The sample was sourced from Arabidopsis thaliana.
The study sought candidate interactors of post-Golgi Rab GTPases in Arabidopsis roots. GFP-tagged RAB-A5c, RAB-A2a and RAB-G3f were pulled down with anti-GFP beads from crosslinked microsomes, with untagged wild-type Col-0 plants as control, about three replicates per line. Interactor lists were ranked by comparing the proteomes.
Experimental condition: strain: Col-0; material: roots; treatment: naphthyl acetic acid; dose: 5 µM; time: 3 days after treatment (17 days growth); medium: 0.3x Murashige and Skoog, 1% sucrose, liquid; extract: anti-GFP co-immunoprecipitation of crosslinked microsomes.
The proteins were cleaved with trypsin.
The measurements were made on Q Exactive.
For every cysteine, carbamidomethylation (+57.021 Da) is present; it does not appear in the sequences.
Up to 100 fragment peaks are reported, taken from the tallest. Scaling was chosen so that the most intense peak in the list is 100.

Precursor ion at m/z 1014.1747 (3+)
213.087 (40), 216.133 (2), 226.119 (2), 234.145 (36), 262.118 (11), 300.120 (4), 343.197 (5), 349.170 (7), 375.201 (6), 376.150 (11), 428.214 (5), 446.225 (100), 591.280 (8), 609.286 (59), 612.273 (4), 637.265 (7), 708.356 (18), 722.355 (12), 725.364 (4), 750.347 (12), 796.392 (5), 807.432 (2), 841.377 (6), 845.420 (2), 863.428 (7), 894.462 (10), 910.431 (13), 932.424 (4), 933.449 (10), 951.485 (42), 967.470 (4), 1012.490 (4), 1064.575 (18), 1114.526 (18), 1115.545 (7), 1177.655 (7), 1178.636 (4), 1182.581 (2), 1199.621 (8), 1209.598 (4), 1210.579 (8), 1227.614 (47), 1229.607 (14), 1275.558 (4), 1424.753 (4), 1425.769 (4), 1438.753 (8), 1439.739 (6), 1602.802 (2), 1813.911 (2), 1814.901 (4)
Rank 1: SKHDGSIANFGLPDYGGFLIGSVVYPDSK, 0.99
PTMs: none | Precursor mass error: +1.5 ppm | Observed mass: 3039.502 Da | Stretches of unproven order: S1-K2, H3-S6, F10-G11, P13-Y15, G16-F18, S28-K29
Assignments: {"y4": 446.225, "y5": 609.286, "b12": 1227.614, "y9": 951.485, "internal PD": 213.087, "y2": 234.145, "b11": 1114.526, "y10": 1064.575, "y6": 708.356, "b9": 910.431, "internal PDY": 376.150, "internal NF": 262.118, "y9-H2O": 933.449, "y8": 894.462, "y5-H2O": 591.280, "b12-NH3": 1210.579, "y14": 1438.753, "a12": 1199.621, "internal PDYGGF": 637.265, "y11": 1177.655, "y3": 349.170, "internal GGFL": 375.201, "b8": 796.392, "y4-H2O": 428.214, "internal GSVV": 343.197, "b12-H2O": 1209.598, "b18++": 932.424, "internal PDS": 300.120, "b6": 612.273, "b7": 725.364, "y17 iso1": 1814.901, "y17": 1813.911, "y7": 807.432, "b2": 216.133}